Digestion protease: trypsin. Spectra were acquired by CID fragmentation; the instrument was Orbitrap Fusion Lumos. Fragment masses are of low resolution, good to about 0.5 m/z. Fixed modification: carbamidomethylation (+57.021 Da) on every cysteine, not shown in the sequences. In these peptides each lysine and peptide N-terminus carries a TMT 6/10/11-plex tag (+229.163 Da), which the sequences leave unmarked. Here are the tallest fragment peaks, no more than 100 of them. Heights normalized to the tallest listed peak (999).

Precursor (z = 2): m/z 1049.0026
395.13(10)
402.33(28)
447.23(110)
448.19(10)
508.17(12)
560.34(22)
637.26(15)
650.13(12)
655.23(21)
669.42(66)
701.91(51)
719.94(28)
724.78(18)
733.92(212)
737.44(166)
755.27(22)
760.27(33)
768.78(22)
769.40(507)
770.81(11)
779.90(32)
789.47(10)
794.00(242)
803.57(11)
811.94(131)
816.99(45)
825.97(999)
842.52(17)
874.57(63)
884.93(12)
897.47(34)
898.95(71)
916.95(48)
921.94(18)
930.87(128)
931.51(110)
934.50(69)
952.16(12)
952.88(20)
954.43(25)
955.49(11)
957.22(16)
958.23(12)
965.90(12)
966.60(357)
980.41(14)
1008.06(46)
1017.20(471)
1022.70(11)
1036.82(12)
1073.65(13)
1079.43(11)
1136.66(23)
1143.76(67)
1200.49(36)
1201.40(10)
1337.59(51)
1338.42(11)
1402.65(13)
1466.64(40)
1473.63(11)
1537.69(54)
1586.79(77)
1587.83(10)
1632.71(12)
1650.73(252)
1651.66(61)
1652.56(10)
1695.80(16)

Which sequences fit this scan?
1) GDTFSCM[Oxidation]VGHEALPLAF	99%

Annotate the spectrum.
447.23: y4
560.34: y5
954.43: y9
402.33: b2
737.44: b5
1337.59: b10
669.42: b10++
1466.64: b11
733.92: b11++
1537.69: b12
769.40: b12++
1650.73: b13
825.97: b13++
874.57: b14++
930.87: b15++
966.60: b16++
448.19: y4 isotope
955.49: y9 isotope
1338.42: b10 isotope
1651.66: b13 isotope

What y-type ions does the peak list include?
y4, y5 and y9.

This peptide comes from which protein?
Immunoglobulin heavy constant alpha 1 (IGHA1, P01876), residues 308 to 324.

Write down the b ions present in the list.
b2, b5, b10, b11, b12, b13, b14, b15 and b16.

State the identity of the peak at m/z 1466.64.
The m/z 1466.64 peak is b11, meaning the first 11 residues (GDTFSCMVGHE), charge 1+.